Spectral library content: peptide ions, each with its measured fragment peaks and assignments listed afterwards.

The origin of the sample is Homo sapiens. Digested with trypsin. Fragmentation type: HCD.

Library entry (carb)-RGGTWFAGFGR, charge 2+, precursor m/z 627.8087
87.056 4 int(GG-CO)
87.101 4
99.056 5
101.071 11
102.055 16
110.072 25
112.087 24 imm(R-NH3)
115.050 5 int(GG)
115.087 21
116.071 5
120.081 100 imm(F)
127.087 5
129.102 60
130.066 4
130.086 6
136.076 27
141.103 4
143.081 3
143.118 4
147.113 16
158.093 19 y1-NH3
159.078 4
159.092 20 imm(W)
172.071 6
173.129 14
175.119 44 y1
177.102 4
183.088 7
183.148 4
191.048 4
197.129 4
200.114 13 b1
201.123 6
211.144 4
215.114 14 y2-NH3
232.140 5 y2
267.114 4
298.041 3
407.328 3
408.187 4
436.232 6 y4
507.267 13 y5
509.713 4
548.648 3
554.592 4
557.272 4
597.292 4
597.796 25
601.287 4 b5
606.307 79
607.301 14
611.303 4
618.803 4 parent-H2O^2
619.297 78 parent-NH3^2
654.332 13 y6
706.338 4
748.345 4 b6
820.367 5
840.408 16 y7
876.412 12 b8
912.252 3
1055.489 16 y10
1056.507 13
1109.508 4
Confidence in the match: firm, 99%

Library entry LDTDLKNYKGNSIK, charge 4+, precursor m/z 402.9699
120.081 8
126.055 10
129.102 100 y1-H2O
130.086 32 y1-NH3
136.075 18 imm(Y)
144.065 29
147.112 37 y1
157.133 17
171.076 11
183.113 16
185.128 11
189.087 50 int(DT-CO)
199.071 22 int(DT-H2O)
201.123 29 a2
215.138 7
217.082 30 int(DT)
229.118 26 b2
242.185 7 y2-H2O
250.117 8
260.195 5 y2
312.153 5 b3-H2O
314.098 20 int(DTD-H2O)
322.187 19
332.108 17 int(DTD)
383.221 6
388.896 30 y10^3
410.218 6
427.237 5 y11^3
427.571 10
445.190 8 b4
453.738 6 y8-NH3^2
454.917 6
455.249 10
460.920 37 y12^3
462.248 19 y8^2
493.258 22
493.592 27
495.785 6
499.262 37 y13^3
499.596 68
517.785 11 y9-NH3^2
518.293 58 y5
526.299 40 y9^2
534.301 6 int(KNYK)
552.242 7
553.279 8
582.839 30 y10^2
583.340 36 y10^2 M+1
589.327 21
623.275 48
631.843 13 y11-NH3^2
634.314 6
640.353 54 y11^2
646.392 19 y6
647.387 7
661.339 6
661.838 8
687.342 6
690.377 12
694.314 26
809.453 11 y7
905.482 8 y8-H2O
906.476 10
923.490 22 y8
Confidence in the match: firm, 99%

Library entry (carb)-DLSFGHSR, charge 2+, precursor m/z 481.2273
70.066 5
72.081 5
84.045 2
84.081 5
86.097 100 imm(L/I)
88.040 5 imm(D)
97.029 2
102.055 4
110.072 9 imm(H)
112.051 14
112.087 2 imm(R-NH3)
120.081 16 imm(F)
127.087 2
129.102 7
130.087 2
131.045 7 a1
136.062 10
136.075 3
147.113 3
152.057 16
159.040 10 b1
167.093 2 int(GH-CO)
173.056 2
173.128 3 int(LS-CO)
175.119 12 y1
183.112 3 int(LS-H2O)
195.088 4 int(GH)
199.180 8
200.108 4
201.123 22 int(LS)
207.112 16 int(SF-CO)
226.118 2
227.102 4
227.176 2
228.619 4 y4^2
229.118 5
235.107 3 int(SF)
244.128 3 a2
262.151 8 y2
272.124 13 b2
298.139 4
302.153 8 y5^2
312.048 2
316.151 2
341.145 8 b3-H2O
342.157 3 int(FGH)
345.668 7 y6^2
359.155 2 b3
373.207 6
382.183 2 y3-NH3
399.209 7 y3
401.192 2
402.210 2 y7^2
429.187 2 int(SFGH)
439.207 2 y4-NH3
456.231 36 y4
586.270 2 y5-NH3
603.298 23 y5
672.319 3 y6-H2O
673.311 4
690.331 32 y6
730.316 2
736.386 2
803.414 2 y7
Confidence in the match: firm, 99%

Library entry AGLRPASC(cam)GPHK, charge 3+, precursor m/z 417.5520
101.071 21 a2
102.055 8
105.066 5
110.071 44 imm(H)
112.087 6 imm(R-NH3)
115.087 10
116.017 6
129.066 23 b2
129.102 42 y1-H2O
130.086 21 y1-NH3
133.043 15 imm(C(cam))
143.118 10 int(GL-CO)
147.113 26 y1
155.081 8 int(GP)
171.113 6 int(GL)
173.092 7
173.128 7
175.119 13
178.052 6
207.124 7 int(PH-CO)
218.150 6
235.118 9 int(PH)
248.155 7 b5^2
251.150 8
253.166 8
266.161 8 y2-H2O
269.677 9
284.171 14 y2
292.139 5 int(GPH)
319.173 15
327.216 13 int(GLR)
333.155 5
381.224 12 y3
398.251 13 b4
430.228 6
438.243 18 y4
441.219 5
442.244 5
451.231 10
461.270 6
474.744 5
495.310 5
503.248 11
503.757 10
505.253 9 y9^2
517.251 9
526.259 18
538.346 7 a6
541.305 6
550.299 8
552.788 6 y10-H2O^2
561.794 28 y10^2
566.343 11 b6
581.302 24 y11-H2O^2
590.305 100 y11^2
598.273 11 y5
633.329 7
635.357 5 b7-H2O
653.370 7 b7
685.308 13 y6
732.434 5
742.360 6
799.384 15
853.396 14 y8
Confidence in the match: firm, 99%